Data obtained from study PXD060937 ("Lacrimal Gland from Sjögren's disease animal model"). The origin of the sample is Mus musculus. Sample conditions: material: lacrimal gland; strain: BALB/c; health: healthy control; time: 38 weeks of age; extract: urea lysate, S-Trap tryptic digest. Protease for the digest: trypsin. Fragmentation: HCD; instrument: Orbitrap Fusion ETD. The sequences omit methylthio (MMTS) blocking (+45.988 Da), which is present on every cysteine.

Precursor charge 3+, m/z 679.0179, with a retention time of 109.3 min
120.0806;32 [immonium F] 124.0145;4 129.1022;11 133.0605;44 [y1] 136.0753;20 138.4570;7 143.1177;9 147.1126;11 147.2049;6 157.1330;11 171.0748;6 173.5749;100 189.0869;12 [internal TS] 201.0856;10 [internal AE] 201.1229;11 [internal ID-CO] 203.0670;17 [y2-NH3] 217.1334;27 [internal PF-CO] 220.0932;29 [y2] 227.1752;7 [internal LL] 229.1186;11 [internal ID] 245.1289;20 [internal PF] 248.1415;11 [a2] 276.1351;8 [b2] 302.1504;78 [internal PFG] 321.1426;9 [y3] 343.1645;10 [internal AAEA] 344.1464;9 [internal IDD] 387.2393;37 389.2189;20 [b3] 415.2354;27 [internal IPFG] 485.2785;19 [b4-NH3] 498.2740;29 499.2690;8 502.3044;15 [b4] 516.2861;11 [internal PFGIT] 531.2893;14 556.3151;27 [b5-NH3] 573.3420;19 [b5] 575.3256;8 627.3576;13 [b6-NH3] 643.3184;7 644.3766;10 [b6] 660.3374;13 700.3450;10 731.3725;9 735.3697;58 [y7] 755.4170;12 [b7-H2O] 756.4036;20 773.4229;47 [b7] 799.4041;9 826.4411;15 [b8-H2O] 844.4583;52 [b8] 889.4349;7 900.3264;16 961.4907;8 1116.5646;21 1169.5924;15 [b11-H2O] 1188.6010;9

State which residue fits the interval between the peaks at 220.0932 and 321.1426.
With a residue mass of 101.0477, threonine (T) matches the gap of 101.0494.

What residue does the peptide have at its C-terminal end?
The residue is asparagine (N).

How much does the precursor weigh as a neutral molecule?
From (m/z − 1.00728) × 3 we get 2034.032 Da.

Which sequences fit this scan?
* QFLLAAEAIDDIPFGITSN	firm, 99%

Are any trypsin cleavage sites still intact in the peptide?
Zero missed sites.

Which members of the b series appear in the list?
b2, b3, b4, b5, b6, b7 and b8.

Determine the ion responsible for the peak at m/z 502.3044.
m/z 502.3044 is identified as b4, representing the first 4 residues (QFLL), charge 1+.

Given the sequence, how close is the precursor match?
Expected m/z 679.0176; deviation +0.4 ppm.